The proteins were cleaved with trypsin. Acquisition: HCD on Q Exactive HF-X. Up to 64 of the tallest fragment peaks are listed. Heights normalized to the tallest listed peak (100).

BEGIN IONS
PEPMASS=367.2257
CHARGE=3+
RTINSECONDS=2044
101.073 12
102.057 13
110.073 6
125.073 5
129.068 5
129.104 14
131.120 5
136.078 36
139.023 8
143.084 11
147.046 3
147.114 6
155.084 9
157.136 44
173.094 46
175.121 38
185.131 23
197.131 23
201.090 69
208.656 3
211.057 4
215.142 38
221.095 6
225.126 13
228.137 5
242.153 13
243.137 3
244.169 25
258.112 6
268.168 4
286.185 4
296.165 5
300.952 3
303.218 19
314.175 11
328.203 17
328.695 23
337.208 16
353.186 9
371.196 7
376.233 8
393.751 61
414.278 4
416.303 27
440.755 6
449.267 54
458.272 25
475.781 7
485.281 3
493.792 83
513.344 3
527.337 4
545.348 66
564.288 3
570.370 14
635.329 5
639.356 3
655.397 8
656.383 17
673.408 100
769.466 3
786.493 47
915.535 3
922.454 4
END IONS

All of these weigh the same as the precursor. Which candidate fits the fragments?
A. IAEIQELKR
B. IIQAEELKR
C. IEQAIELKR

Chosen: A (IAEIQELKR). The number of matched b and y ions is 14 for A, 6 for B and 8 for C.

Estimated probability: 0.99
Peak annotations:
y5	673.408
y8++	493.792
internal AE	201.090
y4	545.348
y6++	393.751
y7-H2O++	449.267
y6	786.493
internal AE-CO	173.094
a2	157.136
y1	175.121
internal EI-CO	215.142
y3	416.303
y7++	458.272
b2	185.131
y5-NH3++	328.695
y2	303.218
y5-NH3	656.383
y5-H2O++	328.203
y5++	337.208
imm(E)	102.057
internal IQ	242.153
internal EI-H2O	225.126
imm(Q)	101.073
b3	314.175
internal EIQ-H2O	353.186
y5-H2O	655.397
internal EIQ	371.196
internal QE	258.112
b3-H2O	296.165
y4-H2O	527.337
internal EI	243.137
y6-NH3	769.466
y8-NH3++	485.281
y7	915.535
y3++	208.656